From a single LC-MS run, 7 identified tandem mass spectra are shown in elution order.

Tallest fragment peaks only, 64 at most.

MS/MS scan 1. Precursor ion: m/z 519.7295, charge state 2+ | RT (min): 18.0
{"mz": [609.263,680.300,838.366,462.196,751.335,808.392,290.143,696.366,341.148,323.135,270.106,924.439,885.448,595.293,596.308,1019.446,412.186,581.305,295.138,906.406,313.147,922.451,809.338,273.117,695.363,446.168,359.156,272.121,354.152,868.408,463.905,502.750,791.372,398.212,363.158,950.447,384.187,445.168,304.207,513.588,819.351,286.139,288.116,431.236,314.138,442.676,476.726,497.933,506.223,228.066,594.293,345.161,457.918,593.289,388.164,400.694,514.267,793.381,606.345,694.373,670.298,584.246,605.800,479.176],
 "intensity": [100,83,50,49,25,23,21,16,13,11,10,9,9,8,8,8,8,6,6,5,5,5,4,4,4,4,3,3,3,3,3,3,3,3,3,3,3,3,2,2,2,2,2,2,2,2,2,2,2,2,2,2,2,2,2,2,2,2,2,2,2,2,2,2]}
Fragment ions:
y5 609.263
y6 680.300
y8 838.366
y4 462.196
y7 751.335
y2 290.143
b4-H2O 341.148
b3-H2O 270.106
b5-H2O 412.186
y2-NH3 273.117
b4 359.156
y4-NH3 445.168
b3 288.116
Proposed peptide: EASAAFGDDR (confident)
Mass error: +2.9 ppm | From protein: Methylcrotonyl-CoA carboxylase biotin-containing subunit (CCNA_02250, A0A0H3C9X8) | Taxon: Caulobacter vibrioides | Order not shown by the fragments: E1-A2, G7-D8, D9-R10

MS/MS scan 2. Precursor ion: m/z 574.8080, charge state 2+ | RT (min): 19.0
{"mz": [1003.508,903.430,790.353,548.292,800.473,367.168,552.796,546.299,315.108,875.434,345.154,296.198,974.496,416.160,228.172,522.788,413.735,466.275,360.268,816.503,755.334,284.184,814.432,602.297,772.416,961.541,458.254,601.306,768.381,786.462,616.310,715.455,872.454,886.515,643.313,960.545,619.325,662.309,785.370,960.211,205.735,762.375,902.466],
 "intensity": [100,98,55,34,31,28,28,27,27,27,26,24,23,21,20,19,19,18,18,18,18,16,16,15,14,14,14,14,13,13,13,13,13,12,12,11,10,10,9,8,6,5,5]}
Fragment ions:
b9 903.430
b8 790.353
y10++ 546.299
b4-H2O 315.108
b5-H2O 416.160
y2-H2O 228.172
y7 816.503
y6 715.455
y8-NH3 886.515
y9 960.545
Proposed peptide: GMGSTRAELVK (confident)
Mass error: -0.4 ppm | From protein: Cell division protein DipM (dipM, A0A0H3C9Q9) | Taxon: Caulobacter vibrioides | Order not shown by the fragments: G3-S4, R6-E8, V10-K11

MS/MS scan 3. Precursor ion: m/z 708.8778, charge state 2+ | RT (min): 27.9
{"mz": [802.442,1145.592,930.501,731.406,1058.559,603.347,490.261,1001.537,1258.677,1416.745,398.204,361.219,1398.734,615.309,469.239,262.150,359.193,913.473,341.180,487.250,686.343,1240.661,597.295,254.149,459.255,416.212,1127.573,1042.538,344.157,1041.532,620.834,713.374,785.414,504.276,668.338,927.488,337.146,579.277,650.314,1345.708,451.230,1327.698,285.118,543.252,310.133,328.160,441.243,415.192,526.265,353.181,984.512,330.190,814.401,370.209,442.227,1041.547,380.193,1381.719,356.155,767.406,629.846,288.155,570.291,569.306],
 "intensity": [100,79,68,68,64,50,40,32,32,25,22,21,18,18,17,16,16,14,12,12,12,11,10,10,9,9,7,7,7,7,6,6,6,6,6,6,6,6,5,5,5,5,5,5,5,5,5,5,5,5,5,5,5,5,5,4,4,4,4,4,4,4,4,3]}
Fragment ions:
y7 802.442
y11 1145.592
y8 930.501
y6 731.406
y10 1058.559
y5 603.347
y4 490.261
y9 1001.537
y12 1258.677
prec 1416.745
b5-H2O 398.204
y3 361.219
b7 615.309
b6-H2O 469.239
y2 262.150
b4 359.193
y8-NH3 913.473
b4-H2O 341.180
b6 487.250
b8 686.343
y12-H2O 1240.661
b7-H2O 597.295
b3-H2O 254.149
a6 459.255
b5 416.212
y11-H2O 1127.573
y10-NH3 13C 1042.538
int(SGAQ) 344.157
y10-NH3 1041.532
y12-H2O++ 620.834
y7-NH3 785.414
b8-H2O 668.338
b10 927.488
y13 1345.708
y13-H2O 1327.698
int(QAQ) 328.160
int(QAQL) 441.243
y9-NH3 984.512
b9 814.401
int(AQLE) 442.227
y12++ 629.846
int(SLS) 288.155
Proposed peptide: ASLSGAQAQLEVSR (confident)
Mass error: +3.0 ppm | From protein: Type I secretion outer membrane protein rsaFb (rsaFb, A0A0H3C7S5) | Taxon: Caulobacter vibrioides | Order not shown by the fragments: S13-R14

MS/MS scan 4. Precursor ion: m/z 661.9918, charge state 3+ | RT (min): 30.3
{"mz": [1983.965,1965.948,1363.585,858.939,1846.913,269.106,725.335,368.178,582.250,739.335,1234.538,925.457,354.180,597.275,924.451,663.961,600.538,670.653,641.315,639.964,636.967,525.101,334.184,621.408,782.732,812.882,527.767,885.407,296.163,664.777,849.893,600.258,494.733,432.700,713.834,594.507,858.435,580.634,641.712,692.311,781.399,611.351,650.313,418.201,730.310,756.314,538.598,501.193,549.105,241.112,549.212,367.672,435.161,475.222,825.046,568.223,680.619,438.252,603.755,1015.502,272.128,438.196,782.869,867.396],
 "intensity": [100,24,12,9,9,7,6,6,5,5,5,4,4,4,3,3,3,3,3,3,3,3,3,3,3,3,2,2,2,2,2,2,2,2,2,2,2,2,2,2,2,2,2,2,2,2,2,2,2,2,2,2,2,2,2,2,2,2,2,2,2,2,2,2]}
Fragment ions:
prec 1983.965
b13 1363.585
y17 1846.913
b2 269.106
b3 368.178
b11++ 582.250
b12 1234.538
b6 597.275
y5 621.408
y16++ 858.435
b14-NH3++ 730.310
a2 241.112
b7++ 367.672
Proposed peptide: HMVAASHENGEAELFLTK (probable)
Mass error: +0.8 ppm | From protein: FkbM methyltransferase family protein (CCNA_01165, A0A0H3C7G3) | Taxon: Caulobacter vibrioides | Order not shown by the fragments: A4-S6, E8-E11, L14-K18

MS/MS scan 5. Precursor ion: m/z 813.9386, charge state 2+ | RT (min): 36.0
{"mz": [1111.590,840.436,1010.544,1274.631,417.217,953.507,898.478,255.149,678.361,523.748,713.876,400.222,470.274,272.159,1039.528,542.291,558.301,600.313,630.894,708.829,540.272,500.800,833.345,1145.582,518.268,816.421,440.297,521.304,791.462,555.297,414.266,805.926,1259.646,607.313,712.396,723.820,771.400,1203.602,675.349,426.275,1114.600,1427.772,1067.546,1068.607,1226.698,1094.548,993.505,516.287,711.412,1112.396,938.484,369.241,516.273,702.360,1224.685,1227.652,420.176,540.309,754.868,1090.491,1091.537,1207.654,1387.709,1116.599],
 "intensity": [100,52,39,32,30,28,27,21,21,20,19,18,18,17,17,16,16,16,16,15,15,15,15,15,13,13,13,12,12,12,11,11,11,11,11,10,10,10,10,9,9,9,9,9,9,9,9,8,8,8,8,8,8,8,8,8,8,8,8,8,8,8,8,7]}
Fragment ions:
y10 1111.590
y7 840.436
y9 1010.544
int(TAML) 417.217
y8 953.507
b9-H2O 898.478
y12++ 678.361
y13++ 713.876
int(GLQT) 400.222
b3 272.159
y10-NH3 1094.548
y9-NH3 993.505
b5 516.287
y11 1224.685
y11-NH3 1207.654
Proposed peptide: VTAMLTGIEGLQTHR (confident)
Mass error: +4.1 ppm | From protein: LytR/AlgR-family transcriptional regulator (CCNA_03131, A0A0H3CCC8) | Taxon: Caulobacter vibrioides | Order not shown by the fragments: V1-T2, E9-R15

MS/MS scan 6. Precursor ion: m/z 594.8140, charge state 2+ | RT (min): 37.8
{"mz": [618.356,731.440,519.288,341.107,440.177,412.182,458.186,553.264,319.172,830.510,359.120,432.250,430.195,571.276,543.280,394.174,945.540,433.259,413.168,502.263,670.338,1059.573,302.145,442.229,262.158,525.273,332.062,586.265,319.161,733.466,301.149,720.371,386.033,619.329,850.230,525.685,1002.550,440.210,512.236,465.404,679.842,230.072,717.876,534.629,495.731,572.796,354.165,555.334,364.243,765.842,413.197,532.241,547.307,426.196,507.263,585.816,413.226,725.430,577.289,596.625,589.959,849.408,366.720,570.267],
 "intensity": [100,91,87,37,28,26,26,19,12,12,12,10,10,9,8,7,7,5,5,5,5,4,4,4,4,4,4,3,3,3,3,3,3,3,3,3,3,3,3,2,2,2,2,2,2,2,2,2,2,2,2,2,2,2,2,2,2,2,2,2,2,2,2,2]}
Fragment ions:
y5 618.356
y6 731.440
y4 519.288
b4-H2O 440.177
b4 458.186
b5-H2O 553.264
a4 430.195
b5 571.276
a5 543.280
y4-NH3 502.263
b6 670.338
Proposed peptide: NLDDLVEKSR (probable)
Mass error: -1.0 ppm | From protein: Colicin V production protein CvpA (CCNA_01731, A0A0H3CA62) | Taxon: Caulobacter vibrioides | Order not shown by the fragments: N1-D4, E7-R10

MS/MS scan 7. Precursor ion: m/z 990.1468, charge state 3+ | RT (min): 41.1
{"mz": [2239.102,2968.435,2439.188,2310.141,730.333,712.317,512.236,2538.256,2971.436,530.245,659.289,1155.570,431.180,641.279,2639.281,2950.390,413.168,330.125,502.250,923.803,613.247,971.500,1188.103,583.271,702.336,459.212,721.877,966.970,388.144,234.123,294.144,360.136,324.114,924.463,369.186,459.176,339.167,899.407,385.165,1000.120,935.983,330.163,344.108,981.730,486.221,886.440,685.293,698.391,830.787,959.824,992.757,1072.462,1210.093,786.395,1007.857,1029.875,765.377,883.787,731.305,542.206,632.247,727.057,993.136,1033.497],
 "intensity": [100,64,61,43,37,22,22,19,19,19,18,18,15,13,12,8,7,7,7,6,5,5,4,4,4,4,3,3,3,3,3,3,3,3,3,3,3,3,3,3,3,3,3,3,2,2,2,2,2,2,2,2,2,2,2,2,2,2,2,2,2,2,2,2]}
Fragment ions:
y21 2239.102
prec 2968.435
y23 2439.188
y22 2310.141
b7 730.333
b7-H2O 712.317
b5-H2O 512.236
y24 2538.256
b5 530.245
b6 659.289
y22++ 1155.570
b4 431.180
b6-H2O 641.279
y25 2639.281
b4-H2O 413.168
b3 330.125
a5 502.250
y18++ 971.500
a7 702.336
int(EETV) 459.212
y17++ 935.983
y16++ 886.440
y14++ 786.395
Proposed peptide: AEETVEAPAEAVAEIVDTPAM[+15.9949]AEERPAR (probable)
Mass error: +1.8 ppm | From protein: DEAD-box ATP-dependent RNA helicase RhpA (rhlB, A0A0H3C8I9) | Taxon: Caulobacter vibrioides | Order not shown by the fragments: A1-E3, P8-E10, A13-E14, I15-R28

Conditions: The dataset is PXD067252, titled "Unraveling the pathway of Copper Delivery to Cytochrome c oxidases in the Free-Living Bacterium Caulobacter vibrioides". organism=Caulobacter vibrioides NA1000. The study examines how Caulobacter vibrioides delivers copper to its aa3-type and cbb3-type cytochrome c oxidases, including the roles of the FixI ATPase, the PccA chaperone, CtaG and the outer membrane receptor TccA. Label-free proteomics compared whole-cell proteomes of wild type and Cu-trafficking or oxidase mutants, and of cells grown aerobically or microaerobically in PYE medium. Protease: trypsin. MS used: timsTOF Pro.